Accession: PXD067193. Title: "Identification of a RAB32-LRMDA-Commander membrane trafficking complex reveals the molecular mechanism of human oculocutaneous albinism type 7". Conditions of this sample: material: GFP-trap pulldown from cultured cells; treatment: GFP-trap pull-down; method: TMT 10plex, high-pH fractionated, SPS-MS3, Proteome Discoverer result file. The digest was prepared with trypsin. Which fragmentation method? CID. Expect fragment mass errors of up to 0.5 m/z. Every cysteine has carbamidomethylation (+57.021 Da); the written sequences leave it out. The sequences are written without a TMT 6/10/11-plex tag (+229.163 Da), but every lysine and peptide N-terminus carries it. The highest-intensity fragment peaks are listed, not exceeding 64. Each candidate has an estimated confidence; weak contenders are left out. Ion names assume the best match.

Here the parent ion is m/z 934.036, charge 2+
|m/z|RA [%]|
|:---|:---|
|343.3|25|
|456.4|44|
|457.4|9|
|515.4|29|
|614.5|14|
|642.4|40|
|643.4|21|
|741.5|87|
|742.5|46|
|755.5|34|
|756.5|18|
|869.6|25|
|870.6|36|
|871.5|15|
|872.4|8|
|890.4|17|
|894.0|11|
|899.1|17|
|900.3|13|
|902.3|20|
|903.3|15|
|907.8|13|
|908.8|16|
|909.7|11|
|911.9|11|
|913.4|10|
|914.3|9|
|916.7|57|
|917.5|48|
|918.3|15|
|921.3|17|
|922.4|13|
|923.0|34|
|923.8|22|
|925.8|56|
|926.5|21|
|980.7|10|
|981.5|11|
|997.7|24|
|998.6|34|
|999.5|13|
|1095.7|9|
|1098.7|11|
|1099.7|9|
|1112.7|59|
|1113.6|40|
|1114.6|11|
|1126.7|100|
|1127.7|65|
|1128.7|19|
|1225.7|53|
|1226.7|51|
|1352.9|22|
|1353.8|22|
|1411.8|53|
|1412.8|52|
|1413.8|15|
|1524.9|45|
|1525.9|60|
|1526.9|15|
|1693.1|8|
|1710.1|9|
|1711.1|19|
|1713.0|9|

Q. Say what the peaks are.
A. 515.4 (y_4); 741.5 (y_6); 870.6 (y_7); 998.6 (y_8); 1112.7 (y_9); 1225.7 (y_10); 1411.8 (y_11); 1524.9 (y_12); 343.3 (b_1); 456.4 (b_2); 642.4 (b_3); 755.5 (b_4); 869.6 (b_5); 997.7 (b_6); 1126.7 (b_7); 1352.9 (b_9); 1693.1 (b_12); 981.5 (y_8-NH3); 1095.7 (y_9-NH3); 980.7 (b_6-NH3); 614.5 (a_3); 1098.7 (a_7); 457.4 (b_2 isotope); 643.4 (b_3 isotope); 742.5 (y_6 isotope); 756.5 (b_4 isotope); 871.5 (y_7 isotope); 999.5 (y_8 isotope); 1113.6 (y_9 isotope); 1127.7 (b_7 isotope); 1226.7 (y_10 isotope); 1353.8 (b_9 isotope); 1412.8 (y_11 isotope)

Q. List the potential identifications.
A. ILWLNQEPEIQVR
Confidence: 0.99

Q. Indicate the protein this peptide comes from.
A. Constitutive coactivator of peroxisome proliferator-activated receptor gamma (FAM120B, Q96EK7), residues 680 to 692.